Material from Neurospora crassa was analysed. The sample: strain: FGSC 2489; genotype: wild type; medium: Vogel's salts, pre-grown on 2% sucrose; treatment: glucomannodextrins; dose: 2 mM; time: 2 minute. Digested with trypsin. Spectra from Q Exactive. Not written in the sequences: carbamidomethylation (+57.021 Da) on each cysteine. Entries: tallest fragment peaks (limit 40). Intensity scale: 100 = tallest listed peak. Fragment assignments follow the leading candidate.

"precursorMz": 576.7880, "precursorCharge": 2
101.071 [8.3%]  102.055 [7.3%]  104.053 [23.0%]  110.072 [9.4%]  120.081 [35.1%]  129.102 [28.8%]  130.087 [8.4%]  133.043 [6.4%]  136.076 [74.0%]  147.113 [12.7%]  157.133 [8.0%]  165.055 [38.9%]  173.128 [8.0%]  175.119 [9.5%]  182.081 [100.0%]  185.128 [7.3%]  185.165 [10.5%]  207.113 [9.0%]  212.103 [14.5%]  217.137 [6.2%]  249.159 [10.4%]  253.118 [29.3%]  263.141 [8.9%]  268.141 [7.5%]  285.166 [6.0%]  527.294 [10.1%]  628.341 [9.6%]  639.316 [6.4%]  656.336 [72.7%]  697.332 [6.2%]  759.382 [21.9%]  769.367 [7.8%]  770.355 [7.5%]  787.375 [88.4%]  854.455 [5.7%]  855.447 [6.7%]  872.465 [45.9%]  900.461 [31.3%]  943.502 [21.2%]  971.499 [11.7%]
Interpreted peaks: 182.081 = y1; 253.118 = y2; 285.166 = b2; 527.294 = b4; 656.336 = b5; 787.375 = b6; 900.461 = b7; 971.499 = b8; 268.141 = b2-NH3; 769.367 = b6-H2O; 770.355 = b6-NH3; 101.071 = a1; 628.341 = a5; 759.382 = a6; 872.465 = a7; 943.502 = a8; 157.133 = internal LA-CO; 185.128 = internal LA; 102.055 = immonium E; 104.053 = immonium M; 136.076 = immonium Y
Assignment: QRIEEMLAY - almost certain
Modified residues: none; Molecular formula: C50H81N13O16S; Calculated monoisotopic mass: 1151.5645 Da; Bonds covered: 6 of 8; Precursor neutral mass: 1151.561 Da